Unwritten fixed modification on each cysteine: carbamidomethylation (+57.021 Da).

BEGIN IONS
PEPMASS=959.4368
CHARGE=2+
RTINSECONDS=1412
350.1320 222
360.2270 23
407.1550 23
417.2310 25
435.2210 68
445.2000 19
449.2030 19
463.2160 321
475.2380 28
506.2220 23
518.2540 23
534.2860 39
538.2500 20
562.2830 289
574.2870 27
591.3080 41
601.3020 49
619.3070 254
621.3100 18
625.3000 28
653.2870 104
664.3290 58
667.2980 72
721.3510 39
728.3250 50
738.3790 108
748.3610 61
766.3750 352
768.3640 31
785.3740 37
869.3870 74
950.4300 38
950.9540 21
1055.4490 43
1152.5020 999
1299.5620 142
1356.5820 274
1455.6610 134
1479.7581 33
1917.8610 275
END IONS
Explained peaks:
ion	m/z
y4+	538.2500
y5+ +E	667.2980
y7+ +TT	869.3870
y9+ +GE	1055.4490
y10+ +P	1152.5020
y11+ +F	1299.5620
y12+ +G	1356.5820
y13+ +V	1455.6610
y13++	728.3250
b3+ +SDF	350.1320
b4+ +I	463.2160
b5+ +V	562.2830
b6+ +G	619.3070
b7+ +F	766.3750
b4-H2O+	445.2000
b6-H2O+	601.3020
b7-H2O+	748.3610
a4+	435.2210
a6+	591.3080
a7+	738.3790
precursor-H2O++	950.4300
precursor+	1917.8610
int. FIV	360.2270
Putative IDs:
1. SDFIVGFPGETTEDFEK [99%]
Monoisotopic mass: 1916.8680 Da; Share of listed intensity explained: 87%; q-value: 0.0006; Cleavage: one end was not made by the enzyme

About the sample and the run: The peptides come from proteins digested with trypsin. The mass spectrometer used for acquisition was timsTOF Pro.